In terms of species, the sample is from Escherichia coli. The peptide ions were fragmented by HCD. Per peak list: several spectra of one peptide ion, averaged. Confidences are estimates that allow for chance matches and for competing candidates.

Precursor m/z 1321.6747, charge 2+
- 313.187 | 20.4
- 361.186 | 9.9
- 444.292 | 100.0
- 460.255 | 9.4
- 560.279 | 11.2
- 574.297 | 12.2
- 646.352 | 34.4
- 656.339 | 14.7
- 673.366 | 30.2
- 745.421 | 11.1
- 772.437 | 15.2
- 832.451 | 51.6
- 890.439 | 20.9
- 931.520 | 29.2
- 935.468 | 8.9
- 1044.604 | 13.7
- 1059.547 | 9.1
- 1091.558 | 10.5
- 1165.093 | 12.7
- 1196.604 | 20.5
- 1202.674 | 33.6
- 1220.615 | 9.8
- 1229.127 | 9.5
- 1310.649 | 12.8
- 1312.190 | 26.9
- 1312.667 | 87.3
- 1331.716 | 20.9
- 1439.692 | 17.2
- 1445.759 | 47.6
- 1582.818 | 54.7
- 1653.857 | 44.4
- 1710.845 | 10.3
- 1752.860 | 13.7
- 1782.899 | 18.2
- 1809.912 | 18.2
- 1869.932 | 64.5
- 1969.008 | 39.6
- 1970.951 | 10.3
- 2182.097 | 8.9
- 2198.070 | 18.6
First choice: IAQFN[Deamidated]VVSEAHNEGTIVSVSDGVIR, confident
Modified residues: deamidation on N5
Calculated mass: 2641.3348 Da
Explained intensity: 69%
Bonds covered: 16 of 24
Protein's organism: Escherichia coli
Residues the ladder does not order: I1-Q3, N5-V6, G14-T15, S20-D21, G22-R25
Fragment ions:
- y4, 444.292
- y6, 646.352
- y7, 745.421
- y8, 832.451
- y9, 931.520
- y10, 1044.604
- y12, 1202.674
- y13, 1331.716
- y14, 1445.759
- y15, 1582.818
- y16, 1653.857
- y17, 1782.899
- y18, 1869.932
- y18(2+), 935.468
- y19, 1969.008
- b3, 313.187
- b4, 460.255
- y23-H2O(2+), 1220.615
- parent-H2O(2+), 1312.667